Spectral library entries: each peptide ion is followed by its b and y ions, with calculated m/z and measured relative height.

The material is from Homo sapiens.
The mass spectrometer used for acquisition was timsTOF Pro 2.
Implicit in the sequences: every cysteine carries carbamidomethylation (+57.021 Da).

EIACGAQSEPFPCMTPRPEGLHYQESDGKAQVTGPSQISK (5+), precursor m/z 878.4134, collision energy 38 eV
243.134 61 b2
314.171 42 b3
347.229 45 y3
474.202 32 b4
602.260 12 b6
622.354 27 y12^2
650.865 32 y13^2
659.372 26 y6
716.394 58 y7
730.319 33 b7
751.894 32 y15^2
816.415 56 y16^2
817.351 33 b8
817.441 63 y8
880.445 62 y17^2
916.510 23 y9
1015.450 46 b18^2
1115.605 61 y11
1599.769 100 y29^2

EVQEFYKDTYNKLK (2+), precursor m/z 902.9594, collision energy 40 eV
260.197 58 y2
486.219 41 b4
502.335 53 y4
633.288 15 b5
665.398 17 y5
766.446 86 y6
881.473 100 y7
1009.568 32 y8
1039.473 85 b8
1172.631 17 y9
1303.584 15 b10
1319.699 74 y10
1417.627 42 b11
1448.742 17 y11
1545.722 15 b12

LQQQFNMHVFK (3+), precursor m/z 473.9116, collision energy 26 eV
197.128 68 y3^2
294.181 100 y2
393.250 92 y3
461.734 69 y7^2
498.267 69 b4
514.243 15 b8^2
661.349 30 y5
759.378 31 b6
775.392 32 y6
922.460 36 y7

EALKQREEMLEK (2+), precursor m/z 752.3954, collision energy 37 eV
276.155 45 y2
314.171 51 b3
389.239 12 y3
520.280 14 y4
570.325 27 b5
649.323 100 y5
855.468 12 b7
934.466 26 y7
1062.525 62 y8
1115.551 26 b9
1228.635 16 b10
1357.678 51 b11

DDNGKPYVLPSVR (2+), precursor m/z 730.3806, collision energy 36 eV
274.187 7 y2
345.104 30 b3
361.219 7 y3
402.126 46 b4
458.272 8 y4
530.221 17 b5
571.356 29 y5
670.425 26 y6
833.488 8 y7
889.405 15 b8
930.541 100 y8
1002.489 12 b9
1058.636 18 y9
1115.657 9 y10

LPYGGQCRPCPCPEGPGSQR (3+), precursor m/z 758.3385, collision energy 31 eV
374.207 57 b3
414.204 51 y8^2
431.229 39 b4
466.724 30 b8^2
542.746 28 y10^2
595.266 43 b10^2
601.305 26 y6
643.792 34 b11^2
671.287 24 y12^2
723.807 32 b12^2
730.348 12 y7
749.338 20 y13^2
827.401 28 y8
893.383 23 y15^2
921.893 26 y16^2
942.403 38 b17^2
950.404 30 y17^2
985.919 35 b18^2
1031.936 100 y18^2
1080.462 37 y19^2
1084.484 48 y10

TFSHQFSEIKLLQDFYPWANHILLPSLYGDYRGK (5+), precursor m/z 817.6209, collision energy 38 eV
336.155 68 b3
486.251 39 y8^2
638.326 17 y5
691.377 16 y12^2
695.347 72 y6
971.495 85 y8
1041.520 14 b17^2
1155.579 51 y10
1205.595 16 b10
1205.621 48 y20^2
1268.663 100 y11

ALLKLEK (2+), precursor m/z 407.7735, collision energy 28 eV
276.155 48 y2
298.213 6 b3
389.239 99 y3
517.334 94 y4
539.392 14 b5
630.419 100 y5
668.434 16 b6
743.503 6 y6

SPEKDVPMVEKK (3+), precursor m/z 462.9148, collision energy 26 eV
275.208 18 y2
366.210 70 y6^2
404.250 35 y3
503.319 44 y4
537.305 31 y9^2
556.768 100 b10^2
557.257 86 b5
634.359 77 y5
656.325 45 b6
731.412 62 y6
753.378 68 b7
945.507 14 y8